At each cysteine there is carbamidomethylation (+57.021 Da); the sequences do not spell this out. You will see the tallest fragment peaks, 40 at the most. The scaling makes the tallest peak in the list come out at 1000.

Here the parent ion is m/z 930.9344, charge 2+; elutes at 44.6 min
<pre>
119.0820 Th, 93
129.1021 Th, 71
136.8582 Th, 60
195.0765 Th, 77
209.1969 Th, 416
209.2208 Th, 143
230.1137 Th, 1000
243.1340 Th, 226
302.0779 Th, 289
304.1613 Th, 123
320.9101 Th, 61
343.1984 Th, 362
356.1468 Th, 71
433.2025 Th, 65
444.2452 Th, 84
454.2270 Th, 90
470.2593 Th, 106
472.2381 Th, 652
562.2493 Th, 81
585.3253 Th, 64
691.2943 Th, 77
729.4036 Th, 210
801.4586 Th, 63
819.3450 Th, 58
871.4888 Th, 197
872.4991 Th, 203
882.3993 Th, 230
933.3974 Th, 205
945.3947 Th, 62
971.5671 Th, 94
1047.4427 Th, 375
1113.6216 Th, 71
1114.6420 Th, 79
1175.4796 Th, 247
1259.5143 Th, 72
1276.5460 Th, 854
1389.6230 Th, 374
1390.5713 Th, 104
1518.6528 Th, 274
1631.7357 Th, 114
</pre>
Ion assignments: y2 +ER (304.1613), y3 +E (433.2025), y4 +E (562.2493), y5 +E (691.2943), y6 +Q (819.3450), y7 +N (933.3974), y8 +N (1047.4427), y9 +Q (1175.4796), y10 +T (1276.5460), y11 +I (1389.6230), y12 +E (1518.6528), y13 +L (1631.7357), b2 +TQ (230.1137), b3 +L (343.1984), b4 +E (472.2381), b5 +I (585.3253), y10-NH3 (1259.5143), b4-H2O (454.2270), a4 (444.2452), int LE (243.1340)
Candidate sequences:
- TQLEITQNNQEEEER	0.99
PTMs: none | Calculated monoisotopic mass: 1859.8497 Da | Intensity explained: 67% | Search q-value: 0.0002 | Observed mass: 1859.854 Da

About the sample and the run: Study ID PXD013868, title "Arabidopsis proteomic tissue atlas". The origin of the sample is Arabidopsis thaliana. Sample conditions: strain: Columbia-0; genotype: wild type. Proteins were subjected to digestion with trypsin. These are HCD spectra acquired on Q Exactive HF.